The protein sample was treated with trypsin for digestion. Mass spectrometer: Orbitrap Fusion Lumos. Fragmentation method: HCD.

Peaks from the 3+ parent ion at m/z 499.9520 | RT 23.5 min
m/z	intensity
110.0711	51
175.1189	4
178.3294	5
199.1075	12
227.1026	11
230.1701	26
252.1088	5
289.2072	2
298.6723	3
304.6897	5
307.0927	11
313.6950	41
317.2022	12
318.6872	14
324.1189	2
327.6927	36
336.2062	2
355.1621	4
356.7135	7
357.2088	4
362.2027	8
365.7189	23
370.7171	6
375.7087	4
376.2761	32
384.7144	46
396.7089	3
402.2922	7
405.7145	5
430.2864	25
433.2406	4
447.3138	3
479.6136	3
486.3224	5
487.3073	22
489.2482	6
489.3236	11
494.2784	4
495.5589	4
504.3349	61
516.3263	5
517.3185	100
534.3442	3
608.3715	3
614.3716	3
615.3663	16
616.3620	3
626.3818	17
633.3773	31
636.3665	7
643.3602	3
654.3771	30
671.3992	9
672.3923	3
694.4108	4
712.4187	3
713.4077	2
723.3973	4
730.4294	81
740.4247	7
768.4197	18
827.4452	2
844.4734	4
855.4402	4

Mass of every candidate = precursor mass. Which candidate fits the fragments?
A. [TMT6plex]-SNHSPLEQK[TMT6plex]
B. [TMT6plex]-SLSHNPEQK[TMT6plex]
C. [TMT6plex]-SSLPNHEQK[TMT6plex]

B

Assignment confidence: 0.99
Peak labels: H immonium at 110.0711; int. PE-CO at 199.1075; int. PE at 227.1026; intact tag at 230.1701; int. HN at 252.1088; a1 at 289.2072; b1 at 317.2022; b4-H2O 2+ at 318.6872; b4 2+ at 327.6927; int. PEQ at 355.1621; y4-H2O 2+ at 356.7135; y4-NH3 2+ at 357.2088; y4 2+ at 365.7189; b5-H2O 2+ at 375.7087; y1 at 376.2761; b5 2+ at 384.7144; a2 at 402.2922; b2 at 430.2864; b6 2+ at 433.2406; y2-H2O at 486.3224; y2-NH3 at 487.3073; b7-NH3 2+ at 489.2482; a3 at 489.3236; p-NH3 3+ at 494.2784; y2 at 504.3349; b3 at 517.3185; y3-H2O at 615.3663; a4 at 626.3818; y3 at 633.3773; b4-H2O at 636.3665; b4 at 654.3771; y4-H2O at 712.4187; y4-NH3 at 713.4077; y4 at 730.4294; a5 at 740.4247; b5 at 768.4197; y5-NH3 at 827.4452; y5 at 844.4734